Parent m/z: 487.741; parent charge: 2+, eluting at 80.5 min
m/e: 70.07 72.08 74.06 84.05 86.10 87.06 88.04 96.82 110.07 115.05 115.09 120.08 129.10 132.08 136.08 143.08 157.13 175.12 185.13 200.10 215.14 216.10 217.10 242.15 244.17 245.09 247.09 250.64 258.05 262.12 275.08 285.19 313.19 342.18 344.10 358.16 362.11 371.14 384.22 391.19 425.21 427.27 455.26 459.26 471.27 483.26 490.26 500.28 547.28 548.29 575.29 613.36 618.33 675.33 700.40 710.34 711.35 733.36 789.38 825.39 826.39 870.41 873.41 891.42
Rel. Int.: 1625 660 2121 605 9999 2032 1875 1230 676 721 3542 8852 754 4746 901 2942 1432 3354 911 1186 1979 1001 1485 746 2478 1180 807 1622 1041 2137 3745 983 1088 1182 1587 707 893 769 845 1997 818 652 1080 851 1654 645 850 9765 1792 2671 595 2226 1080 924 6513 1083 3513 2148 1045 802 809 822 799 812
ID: NC[+57.0215]SLPLDR
P(correct): 0.99
Modified residues: carbamidomethylation on C2
Molecular formula: C39H67N13O14S
Share of listed intensity explained: 39%
Identified fragments:
y1	175.12
y4	500.28
y4 2+	250.64
y5	613.36
y6	700.40
b2	275.08
b3	362.11
y4-NH3	483.26
b2-NH3	258.05
b3-H2O	344.10
a1	87.06
a2	247.09
Imm-P	70.07
Imm-L/I	86.10
Imm-D	88.04

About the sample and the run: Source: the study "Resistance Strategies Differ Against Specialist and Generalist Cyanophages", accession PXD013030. Experimental condition: organism: Synechococcus; treatment: uninfected. Peptides were generated by digestion with trypsin. The instrument in this experiment was Q Exactive; ions were fragmented by HCD.